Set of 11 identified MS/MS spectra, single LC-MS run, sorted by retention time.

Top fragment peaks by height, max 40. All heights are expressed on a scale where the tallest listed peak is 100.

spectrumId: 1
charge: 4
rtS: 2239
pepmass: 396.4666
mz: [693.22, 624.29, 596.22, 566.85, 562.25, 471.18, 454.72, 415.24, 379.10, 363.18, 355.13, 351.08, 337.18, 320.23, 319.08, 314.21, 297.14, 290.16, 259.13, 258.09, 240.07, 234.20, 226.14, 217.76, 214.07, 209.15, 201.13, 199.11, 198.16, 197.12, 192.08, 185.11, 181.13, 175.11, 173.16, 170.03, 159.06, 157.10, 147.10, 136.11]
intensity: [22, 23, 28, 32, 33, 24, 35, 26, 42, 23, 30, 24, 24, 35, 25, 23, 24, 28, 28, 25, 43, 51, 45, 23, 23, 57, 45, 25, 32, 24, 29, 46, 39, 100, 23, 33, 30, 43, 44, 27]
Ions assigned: y1+ = 175.11; y4++ = 290.16; y7++ = 454.72; y10++ = 624.29; b3+ = 337.18; b4++ = 217.76; b5+ = 562.25; b6+++ = 226.14; y1-H2O+ = 157.10; y2-NH3+ = 314.21; y3-NH3+ = 415.24
Matches:
- KAHPQLAEEFTRR 99%

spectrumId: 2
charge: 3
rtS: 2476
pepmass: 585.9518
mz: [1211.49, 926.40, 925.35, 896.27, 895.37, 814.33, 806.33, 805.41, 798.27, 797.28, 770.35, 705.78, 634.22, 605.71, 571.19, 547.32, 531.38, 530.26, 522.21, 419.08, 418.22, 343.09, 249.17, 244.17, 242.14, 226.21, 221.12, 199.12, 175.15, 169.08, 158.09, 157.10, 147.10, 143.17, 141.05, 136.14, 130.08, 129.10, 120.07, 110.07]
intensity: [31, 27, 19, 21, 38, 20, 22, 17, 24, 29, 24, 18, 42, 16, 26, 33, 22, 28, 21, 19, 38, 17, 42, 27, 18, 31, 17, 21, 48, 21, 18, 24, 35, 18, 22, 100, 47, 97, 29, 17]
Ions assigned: y1+ = 147.10; b4+ = 418.22; b5+ = 547.32; b6+ = 634.22; b7+ = 797.28; b8+ = 925.35; b14++ = 805.41; y2-NH3+ = 244.17; y7-NH3+ = 814.33; b5-NH3+ = 530.26; a1+ or y1-H2O+ = 129.10; b10++ or y10++ = 605.71; Imm-F = 120.07; Imm-Y = 136.14
Matches:
- RGGFESYQERVEGNK 99%

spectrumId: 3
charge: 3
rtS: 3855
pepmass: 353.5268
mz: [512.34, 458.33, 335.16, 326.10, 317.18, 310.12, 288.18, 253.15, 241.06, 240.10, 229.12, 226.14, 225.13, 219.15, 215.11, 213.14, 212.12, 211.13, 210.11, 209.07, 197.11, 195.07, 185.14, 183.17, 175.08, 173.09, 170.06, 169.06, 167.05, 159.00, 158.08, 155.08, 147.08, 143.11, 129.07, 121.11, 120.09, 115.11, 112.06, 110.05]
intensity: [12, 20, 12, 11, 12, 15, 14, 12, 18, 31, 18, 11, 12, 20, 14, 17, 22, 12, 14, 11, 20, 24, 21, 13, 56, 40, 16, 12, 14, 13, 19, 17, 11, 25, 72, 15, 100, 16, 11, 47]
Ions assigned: y1+ = 175.08; y2+ = 288.18
Matches:
- QMEITPAIR 90%

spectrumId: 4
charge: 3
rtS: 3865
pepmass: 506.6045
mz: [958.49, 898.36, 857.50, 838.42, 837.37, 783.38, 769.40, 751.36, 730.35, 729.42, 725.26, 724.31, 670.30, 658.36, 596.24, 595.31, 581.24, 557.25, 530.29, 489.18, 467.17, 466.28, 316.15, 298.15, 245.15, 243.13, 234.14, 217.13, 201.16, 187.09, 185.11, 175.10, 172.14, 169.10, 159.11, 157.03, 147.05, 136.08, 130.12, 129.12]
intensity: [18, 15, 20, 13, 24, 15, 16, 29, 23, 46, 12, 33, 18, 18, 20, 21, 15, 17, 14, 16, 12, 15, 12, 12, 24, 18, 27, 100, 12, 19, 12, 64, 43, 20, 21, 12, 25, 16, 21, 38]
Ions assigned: y1+ = 175.10; y4+ = 530.29; y5+ = 658.36; y6+ = 729.42; y7+ = 857.50; y8+ = 958.49; b2+ = 245.15; y1-H2O+ = 157.03; a2+ = 217.13; y6+ isotope = 730.35
Matches:
- MIGEETKAQILER 99%

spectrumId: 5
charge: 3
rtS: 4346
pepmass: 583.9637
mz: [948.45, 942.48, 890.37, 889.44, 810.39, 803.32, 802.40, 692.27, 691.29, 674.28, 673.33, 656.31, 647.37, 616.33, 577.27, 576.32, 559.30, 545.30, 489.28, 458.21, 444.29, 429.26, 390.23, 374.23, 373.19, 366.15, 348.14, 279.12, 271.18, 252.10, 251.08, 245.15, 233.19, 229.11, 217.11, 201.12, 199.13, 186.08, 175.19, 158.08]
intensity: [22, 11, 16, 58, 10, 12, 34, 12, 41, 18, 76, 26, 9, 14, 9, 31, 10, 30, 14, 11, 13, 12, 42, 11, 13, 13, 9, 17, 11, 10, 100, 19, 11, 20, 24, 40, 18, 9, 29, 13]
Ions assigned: y1+ = 175.19; y4+ = 390.23; y5+ = 489.28; y5++ = 245.15; y6+ = 576.32; y7+ = 691.29; y10+ = 948.45; b4+ = 429.26; b6+ = 673.33; b7+ = 802.40; b8+ = 889.44; y1-NH3+ = 158.08; y2-NH3+ = 229.11; y4-NH3+ = 373.19; y6-NH3+ = 559.30; b2-NH3+ = 199.13; b6-NH3+ = 656.31; y6+ isotope = 577.27; y7+ isotope = 692.27; b7+ isotope = 803.32; b8+ isotope = 890.37
Matches:
- SKNVPFESGIDSVGSAR 99%

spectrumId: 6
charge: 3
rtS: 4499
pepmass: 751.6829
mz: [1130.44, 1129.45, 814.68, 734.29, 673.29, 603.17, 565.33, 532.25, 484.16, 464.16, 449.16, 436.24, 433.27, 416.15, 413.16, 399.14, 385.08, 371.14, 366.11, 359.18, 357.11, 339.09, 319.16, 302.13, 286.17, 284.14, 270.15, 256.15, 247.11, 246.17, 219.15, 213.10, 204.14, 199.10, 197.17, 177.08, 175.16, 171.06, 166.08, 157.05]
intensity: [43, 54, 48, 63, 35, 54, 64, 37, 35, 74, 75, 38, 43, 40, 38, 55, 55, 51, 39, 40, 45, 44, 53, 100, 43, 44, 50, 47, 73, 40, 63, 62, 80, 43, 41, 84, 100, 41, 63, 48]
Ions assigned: y2+ = 204.14; y3+ = 319.16; y4+ = 433.27; y5+ = 532.25; y6+ = 603.17; y11+ = 1129.45; y11++ = 565.33; b3+ = 302.13; b4+ = 449.16; b3-H2O+ = 284.14; a2+ = 175.16; y11+ isotope = 1130.44
Matches:
- SDVM[Oxidation]VVGFDGTPDGEKAVNDGK 90%

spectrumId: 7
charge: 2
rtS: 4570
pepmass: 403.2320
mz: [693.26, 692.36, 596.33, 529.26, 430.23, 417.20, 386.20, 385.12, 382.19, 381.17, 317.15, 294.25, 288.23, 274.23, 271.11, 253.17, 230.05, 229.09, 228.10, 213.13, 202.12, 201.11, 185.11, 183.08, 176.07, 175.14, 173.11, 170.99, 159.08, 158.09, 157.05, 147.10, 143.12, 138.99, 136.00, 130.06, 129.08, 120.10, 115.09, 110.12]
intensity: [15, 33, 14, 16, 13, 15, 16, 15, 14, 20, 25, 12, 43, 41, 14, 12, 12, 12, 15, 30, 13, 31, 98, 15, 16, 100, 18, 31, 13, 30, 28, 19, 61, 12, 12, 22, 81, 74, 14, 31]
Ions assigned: y1+ = 175.14; y2+ = 288.23; y3+ = 417.20; y6+ = 692.36; b2+ = 170.99; y1-H2O+ = 157.05; y1-NH3+ = 158.09; a2+ = 143.12; Imm-F = 120.10; y6+ isotope = 693.26
Matches:
- LGAFEIR 95%

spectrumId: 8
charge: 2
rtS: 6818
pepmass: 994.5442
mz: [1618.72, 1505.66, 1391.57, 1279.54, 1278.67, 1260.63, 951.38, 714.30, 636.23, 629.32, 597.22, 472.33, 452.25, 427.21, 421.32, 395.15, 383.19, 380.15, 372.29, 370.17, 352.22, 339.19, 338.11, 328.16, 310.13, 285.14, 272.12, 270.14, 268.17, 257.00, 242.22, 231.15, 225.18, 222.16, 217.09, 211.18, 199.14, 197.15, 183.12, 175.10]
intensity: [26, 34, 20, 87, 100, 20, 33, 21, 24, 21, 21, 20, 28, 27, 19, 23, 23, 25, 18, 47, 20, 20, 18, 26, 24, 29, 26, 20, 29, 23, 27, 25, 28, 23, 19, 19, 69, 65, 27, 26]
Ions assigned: y1+ = 175.10; y3+ = 452.25; y5+ = 636.23; y8+ = 951.38; y11+ = 1278.67; y12+ = 1391.57; y13+ = 1505.66; y14+ = 1618.72; b2+ = 242.22; b3+ = 370.17; b5+ = 597.22; y2-NH3+ = 272.12; y11-H2O+ = 1260.63; b2-NH3+ = 225.18; b3-H2O+ = 352.22; y11+ isotope = 1279.54
Matches:
- IKQINLPTEVSEAIYNR 99%

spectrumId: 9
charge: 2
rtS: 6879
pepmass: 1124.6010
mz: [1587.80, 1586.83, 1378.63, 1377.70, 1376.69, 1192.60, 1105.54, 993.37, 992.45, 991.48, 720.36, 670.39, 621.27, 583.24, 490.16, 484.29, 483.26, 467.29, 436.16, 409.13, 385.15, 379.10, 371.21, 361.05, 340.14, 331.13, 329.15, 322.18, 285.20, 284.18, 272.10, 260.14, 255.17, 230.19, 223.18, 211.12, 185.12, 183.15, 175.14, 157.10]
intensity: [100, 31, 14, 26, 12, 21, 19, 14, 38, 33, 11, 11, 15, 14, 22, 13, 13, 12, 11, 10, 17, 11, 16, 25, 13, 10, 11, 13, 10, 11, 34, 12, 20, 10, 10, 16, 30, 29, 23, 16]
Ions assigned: y1+ = 175.14; y2+ = 272.10; y3+ = 371.21; y4+ = 484.29; y5+ = 583.24; y6+ = 670.39; y9+ = 991.48; y13+ = 1376.69; y15+ = 1586.83; b2+ = 185.12; b3+ = 284.18; y2-NH3+ = 255.17; y4-NH3+ = 467.29; a2+ or y1-H2O+ = 157.10
Matches:
- LAVC[Carbamidomethyl]SMPIGQSLPSHSVIVPR 99%

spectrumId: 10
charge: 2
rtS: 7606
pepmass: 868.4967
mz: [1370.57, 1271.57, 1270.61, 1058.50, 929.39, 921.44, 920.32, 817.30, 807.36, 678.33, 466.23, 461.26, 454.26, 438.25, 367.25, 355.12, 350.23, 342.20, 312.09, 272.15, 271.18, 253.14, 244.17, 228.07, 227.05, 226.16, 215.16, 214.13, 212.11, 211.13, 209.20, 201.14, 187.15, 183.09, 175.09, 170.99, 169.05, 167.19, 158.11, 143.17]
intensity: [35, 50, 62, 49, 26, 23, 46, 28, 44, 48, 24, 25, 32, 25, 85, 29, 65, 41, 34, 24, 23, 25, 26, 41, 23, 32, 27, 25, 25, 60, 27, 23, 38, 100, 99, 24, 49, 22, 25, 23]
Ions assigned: y1+ = 175.09; y8+ = 929.39; y9+ = 1058.50; y11+ = 1270.61; b2+ = 211.13; b3+ = 367.25; b4+ = 466.23; b6+ = 678.33; b7+ = 807.36; b8+ = 920.32; y1-NH3+ = 158.11; y2-NH3+ = 271.18; b3-NH3+ = 350.23; a2+ = 183.09; a4+ = 438.25; b8+ isotope = 921.44; y11+ isotope = 1271.57
Matches:
- PIRVPDELPAVNFLR 99%

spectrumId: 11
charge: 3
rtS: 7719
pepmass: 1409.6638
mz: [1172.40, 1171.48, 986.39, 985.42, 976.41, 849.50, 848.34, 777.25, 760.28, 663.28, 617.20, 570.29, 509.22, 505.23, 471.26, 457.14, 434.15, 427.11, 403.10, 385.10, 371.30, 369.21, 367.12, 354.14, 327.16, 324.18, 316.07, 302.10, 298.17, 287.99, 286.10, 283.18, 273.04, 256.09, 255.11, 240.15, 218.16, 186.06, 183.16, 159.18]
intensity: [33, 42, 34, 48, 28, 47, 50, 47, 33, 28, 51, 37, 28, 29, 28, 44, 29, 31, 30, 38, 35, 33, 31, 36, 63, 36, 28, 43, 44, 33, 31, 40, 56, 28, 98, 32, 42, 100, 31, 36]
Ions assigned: y2+ = 218.16; y4+ = 434.15; y5+ = 505.23; y7+ = 663.28; y8+ = 777.25; y9+ = 848.34; y10+ = 985.42; y11+ = 1171.48; b2+ = 186.06; b3+ = 273.04; y3-NH3+ = 316.07; b4-H2O+ = 354.14; Imm-W = 159.18; y10+ isotope = 986.39; y11+ isotope = 1172.40
Matches:
- ANSVDTVMGPLTWDEKGDLKGFEFGVFDWHANGTATDAK 90%

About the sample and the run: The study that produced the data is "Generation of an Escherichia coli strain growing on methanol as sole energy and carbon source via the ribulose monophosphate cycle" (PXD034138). The sample is from Escherichia coli. The study compares the proteome of an ancestral methanol-dependent Escherichia coli strain (BW25113 ΔfrmA ΔtpiA expressing mdh, hps and phi) grown on methanol plus pyruvate with that of an evolved synthetic methylotroph grown on methanol alone. Five biological replicate cultures per strain were harvested at mid-exponential phase and analysed by label-free proteomics. Recorded for this sample: material: cells. enzyme=trypsin. For these measurements the instrument was Orbitrap Fusion Lumos. Low-resolution MS/MS; allow 0.5 m/z on fragment masses.